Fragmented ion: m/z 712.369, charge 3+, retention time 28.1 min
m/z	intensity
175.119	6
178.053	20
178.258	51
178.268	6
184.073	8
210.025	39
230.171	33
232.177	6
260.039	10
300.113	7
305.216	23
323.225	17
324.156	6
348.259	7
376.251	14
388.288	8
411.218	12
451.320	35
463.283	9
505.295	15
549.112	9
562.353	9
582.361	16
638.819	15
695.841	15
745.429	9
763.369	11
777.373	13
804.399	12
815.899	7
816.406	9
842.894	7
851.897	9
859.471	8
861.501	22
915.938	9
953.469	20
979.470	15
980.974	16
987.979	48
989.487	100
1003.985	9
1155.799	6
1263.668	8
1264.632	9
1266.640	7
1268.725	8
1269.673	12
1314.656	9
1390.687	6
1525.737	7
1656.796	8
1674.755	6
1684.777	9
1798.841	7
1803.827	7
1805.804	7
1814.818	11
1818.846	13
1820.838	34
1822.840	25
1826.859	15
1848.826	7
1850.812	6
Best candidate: (+304.21)-AEC(+57.02)RPAASENYMK(+304.21)
Confidence in the match: confident
Calculated monoisotopic mass: 2134.0796 Da
Protein's organism: Mus musculus
Neutral mass: 2134.085 Da
Fragment ions: 305.216 whole tag, 348.259 a1+, 376.251 b1+, 411.218 b4++, 451.320 y1+, 505.295 b2+, 582.361 y2+, 638.819 b9++, 695.841 b10++, 745.429 y3+, 777.373 b11++, 804.399 b4-NH3+, 815.899 y11++, 816.406 y11++ 13C, 842.894 b12++, 859.471 y4+, 1314.656 y9+, 1390.687 b10+, 1684.777 b12+

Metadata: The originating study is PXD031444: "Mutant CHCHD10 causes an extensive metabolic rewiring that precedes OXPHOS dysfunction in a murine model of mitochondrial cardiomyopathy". Source organism: Mus musculus. The sample: material: heart. Proteolytic enzyme: trypsin. Measured on Orbitrap Fusion Lumos (HCD).